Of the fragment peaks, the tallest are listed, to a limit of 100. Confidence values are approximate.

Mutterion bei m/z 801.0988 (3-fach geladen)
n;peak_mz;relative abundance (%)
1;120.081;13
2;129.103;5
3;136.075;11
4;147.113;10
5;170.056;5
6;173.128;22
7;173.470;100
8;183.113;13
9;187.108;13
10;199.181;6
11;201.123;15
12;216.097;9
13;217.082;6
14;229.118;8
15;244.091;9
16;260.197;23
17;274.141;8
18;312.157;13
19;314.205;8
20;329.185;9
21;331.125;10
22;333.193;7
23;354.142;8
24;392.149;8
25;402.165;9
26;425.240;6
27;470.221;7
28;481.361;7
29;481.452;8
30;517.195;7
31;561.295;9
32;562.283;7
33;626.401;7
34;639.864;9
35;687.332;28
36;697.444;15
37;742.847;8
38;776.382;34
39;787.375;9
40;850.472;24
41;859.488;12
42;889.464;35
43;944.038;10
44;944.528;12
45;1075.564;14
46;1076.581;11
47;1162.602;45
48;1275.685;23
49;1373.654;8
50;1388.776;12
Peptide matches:
1. LSENAGIQSLLLSK[Carboxymethyl]ISQDADLK (prob. 0.75)
Annotated peaks:
mz,ion
147.11,y1 +K
260.20,y2 +L
561.30,y5 +DAD
776.38,y7 +SQ
889.46,y8 +I
1075.56,y9 +K[Carboxymethyl]
1162.60,y10 +S
1275.69,y11 +L
1388.78,y12 +L
944.04,y17++
201.12,b2 +LS
129.10,y1-H2O
850.47,y15-NH3++
183.11,b2-H2O
312.16,b3-H2O
173.13,a2
216.10,int QS
217.08,int SE
229.12,int DL
244.09,int EN
274.14,int SK[Carboxymethyl]
329.19,int IQS
331.13,int SEN
402.17,int SENA

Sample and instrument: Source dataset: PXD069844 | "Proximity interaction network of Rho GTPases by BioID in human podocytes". The biological material was derived from Homo sapiens. Peptides were generated by digestion with trypsin. The mass spectrometer was Orbitrap Fusion.